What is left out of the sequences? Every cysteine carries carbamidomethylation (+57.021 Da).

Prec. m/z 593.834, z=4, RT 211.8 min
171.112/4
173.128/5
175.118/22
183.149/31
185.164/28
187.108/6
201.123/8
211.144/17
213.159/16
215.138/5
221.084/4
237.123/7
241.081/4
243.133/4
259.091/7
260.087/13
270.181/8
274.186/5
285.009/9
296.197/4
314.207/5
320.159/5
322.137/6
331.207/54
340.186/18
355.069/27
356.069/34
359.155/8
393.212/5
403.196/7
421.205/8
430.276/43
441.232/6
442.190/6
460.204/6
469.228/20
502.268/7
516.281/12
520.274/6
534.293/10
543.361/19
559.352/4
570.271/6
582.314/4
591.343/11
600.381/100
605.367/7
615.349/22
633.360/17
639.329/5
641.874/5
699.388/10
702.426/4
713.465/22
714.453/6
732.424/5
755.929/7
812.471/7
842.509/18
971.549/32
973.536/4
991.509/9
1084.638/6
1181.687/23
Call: LVTYGVVSGDVTPIEEIGLVGVR
Confidence: very strong
Lower-ranked matches: none close
Modified residues: none; Formula: C107H178N26O34; Intensity explained: 81%; Bond coverage: 18 of 22; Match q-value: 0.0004; Observed mass: 2371.307 Da; Order not shown by the fragments: L1-V2, Y4-G5, S8-D10
Assigned peaks:
  175.12 y1
  274.19 y2
  331.21 y3
  430.28 y4
  543.36 y5
  600.38 y6
  713.47 y7
  842.51 y8
  971.55 y9
  1084.64 y10
  1181.69 y11
  591.34 y11^2
  641.87 y12^2
  213.16 b2
  314.21 b3
  534.29 b5
  633.36 b6
  732.42 b7
  991.51 b10
  296.20 b3-18
  516.28 b5-18
  615.35 b6-18
  185.16 a2
  605.37 a6
  171.11 internal-IG
  173.13 internal-VT-28
  183.15 internal-PI-28
  187.11 internal-VS
  201.12 internal-VT
  211.14 internal-PI
  215.14 internal-IE-28
  241.08 internal-EE-18
  243.13 internal-IE
  259.09 internal-EE
  260.09 internal-SGD
  270.18 internal-GLV
  320.16 internal-YGV
  322.14 internal-TYG
  340.19 internal-PIE
  359.16 internal-VSGD
  421.21 internal-VTYG
  441.23 internal-TPIE
  469.23 internal-PIEE
  582.31 internal-PIEEI
  639.33 internal-PIEEIG

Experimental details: The sample is from Phormidium sp. OSCR. Recorded for this sample: material: cell pellet; treatment: 13C-bicarbonate (2% 13C); setting: stirred photobioreactor, 16:8 h light:dark. Cleaved with trypsin. Fragment spectra were generated by HCD and measured on Q Exactive.